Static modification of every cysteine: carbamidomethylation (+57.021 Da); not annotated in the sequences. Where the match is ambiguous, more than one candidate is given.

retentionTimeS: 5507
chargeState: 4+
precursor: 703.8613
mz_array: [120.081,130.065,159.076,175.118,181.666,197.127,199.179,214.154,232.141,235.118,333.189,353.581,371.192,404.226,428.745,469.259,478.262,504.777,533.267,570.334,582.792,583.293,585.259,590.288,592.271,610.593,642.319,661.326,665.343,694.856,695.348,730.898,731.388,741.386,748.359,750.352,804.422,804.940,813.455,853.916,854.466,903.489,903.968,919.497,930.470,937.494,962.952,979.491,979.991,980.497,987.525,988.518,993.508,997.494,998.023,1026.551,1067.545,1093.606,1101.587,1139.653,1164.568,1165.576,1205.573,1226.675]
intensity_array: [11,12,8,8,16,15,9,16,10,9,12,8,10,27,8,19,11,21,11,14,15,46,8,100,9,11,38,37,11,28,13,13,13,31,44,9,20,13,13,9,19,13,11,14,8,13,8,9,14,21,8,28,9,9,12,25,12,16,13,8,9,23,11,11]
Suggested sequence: RLENEVLTAISPHFPTSTASAGEATGR [very high]
Modifications: none
Theoretical neutral mass: 2811.4151 Da
Mass error: +0.3 ppm
Explained intensity: 61%
Source protein: Anthranilate synthase component 2 (trpG, P9WN35)
Location: 203-229
Explained peaks: 120.081: imm F | 159.076: internal AS | 175.118: y1+ | 232.141: y2+ | 235.118: internal PH | 333.189: y3+ | 371.192: b6++ | 404.226: y4+ | 469.259: b8-H2O++ | 478.262: b8++ | 504.777: b9-H2O++ | 533.267: y5+ | 570.334: b10++ | 590.288: y6+ | 642.319: b5+ | 661.326: y7+ | 665.343: b18+++ | 730.898: b13++ | 741.386: b6+ | 748.359: y8+ | 804.422: b14++ | 854.466: b7+ | 903.489: b16++ | 937.494: b8-H2O+ | 979.991: y20++ | 980.497: y20++ M+1 | 988.518: b18-H2O++ | 1026.551: b9+ | 1067.545: b20-H2O++ | 1139.653: b10+ | 1205.573: y13+ | 1226.675: b11+

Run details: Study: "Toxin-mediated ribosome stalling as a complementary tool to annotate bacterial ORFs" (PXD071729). The biological source of the sample is Mycobacterium tuberculosis H37Rv. Peptides were produced with trypsin as the protease. The instrument used was Orbitrap Eclipse.